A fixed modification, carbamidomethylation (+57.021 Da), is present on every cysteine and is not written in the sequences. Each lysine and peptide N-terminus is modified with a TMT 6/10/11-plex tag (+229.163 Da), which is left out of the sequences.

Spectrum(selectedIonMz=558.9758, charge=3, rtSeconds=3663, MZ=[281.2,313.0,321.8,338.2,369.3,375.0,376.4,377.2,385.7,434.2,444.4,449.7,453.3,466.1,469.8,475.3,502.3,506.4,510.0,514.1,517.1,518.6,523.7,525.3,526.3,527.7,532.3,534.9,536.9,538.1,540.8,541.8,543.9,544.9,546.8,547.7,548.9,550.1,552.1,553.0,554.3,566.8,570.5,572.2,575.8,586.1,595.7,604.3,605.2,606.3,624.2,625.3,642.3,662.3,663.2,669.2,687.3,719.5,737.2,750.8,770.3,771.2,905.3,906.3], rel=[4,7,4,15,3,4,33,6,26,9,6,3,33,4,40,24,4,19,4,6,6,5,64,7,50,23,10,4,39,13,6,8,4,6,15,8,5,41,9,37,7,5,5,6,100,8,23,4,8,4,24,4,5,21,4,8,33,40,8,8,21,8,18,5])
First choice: LNGQQPALASQYR
Estimated confidence: 99%
PTMs: only the fixed ones | Molecular formula: C70[13C]4H120N21[15N]O22 | Cleavages seen: 9 of 12 | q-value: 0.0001 | Organism: Mus musculus | Precursor neutral mass: 1673.906 Da | Stretches of unproven order: L1-G3, A9-S10
Fragment ions: 338.2 is y(2), 466.1 is y(3), 624.2 is y(5), 737.2 is y(6), 369.3 is y(6)^2, 905.3 is y(8), 453.3 is y(8)^2, 514.1 is b(3), 642.3 is b(4), 770.3 is b(5), 385.7 is b(5)^2, 434.2 is b(6)^2, 469.8 is b(7)^2, 526.3 is b(8)^2, 605.2 is b(10)^2, 669.2 is b(11)^2, 750.8 is b(12)^2, 771.2 is b(5) 13C, 906.3 is y(8) 13C

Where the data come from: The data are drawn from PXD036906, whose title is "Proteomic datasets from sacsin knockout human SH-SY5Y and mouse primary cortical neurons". The material is from Mus musculus. The digesting enzyme was trypsin. Fragment ions were generated by CID. Fragment masses are of low resolution, good to about 0.5 m/z.